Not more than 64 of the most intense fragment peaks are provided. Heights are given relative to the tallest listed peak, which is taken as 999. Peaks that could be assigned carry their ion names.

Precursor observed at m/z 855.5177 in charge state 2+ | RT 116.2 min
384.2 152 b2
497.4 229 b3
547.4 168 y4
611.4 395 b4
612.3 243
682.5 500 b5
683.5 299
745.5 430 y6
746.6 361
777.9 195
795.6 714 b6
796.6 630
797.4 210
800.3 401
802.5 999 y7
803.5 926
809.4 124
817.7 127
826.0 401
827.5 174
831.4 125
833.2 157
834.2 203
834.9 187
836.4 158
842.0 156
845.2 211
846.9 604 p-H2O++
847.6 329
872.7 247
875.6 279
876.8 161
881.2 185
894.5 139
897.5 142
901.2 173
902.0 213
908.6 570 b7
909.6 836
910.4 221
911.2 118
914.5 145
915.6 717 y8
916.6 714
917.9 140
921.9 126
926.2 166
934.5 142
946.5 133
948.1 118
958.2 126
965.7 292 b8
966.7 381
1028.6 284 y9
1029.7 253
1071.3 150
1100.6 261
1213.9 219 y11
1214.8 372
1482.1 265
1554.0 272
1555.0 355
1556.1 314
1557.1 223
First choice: (tmt)-PGLNAILGPTGGGK(tmt)
ID confidence: 99%
Error: -1.9 ppm
Matched intensity: 33%
Cleavages seen: 8 of 13
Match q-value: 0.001
Organism: Homo sapiens
Measured neutral mass: 1709.021 Da
Order not fixed by the main ion series: P1-G2, P9-T10, G11-K14

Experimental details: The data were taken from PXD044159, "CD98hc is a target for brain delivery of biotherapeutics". Source organism: Homo sapiens. Brain capillaries lysed in DDM buffer, sonicated, reduced/alkylated, TCA-precipitated, LysC/trypsin digested, TMT 10-plex labelled, pooled, high-pH reversed-phase fractionated into 8 fractions; LC-MS2/MS3 on Orbitrap Fusion. The protease here was trypsin. Fragmentation: CID; instrument: Orbitrap Fusion. Fragments were measured at unit resolution, so match them within 0.5 m/z.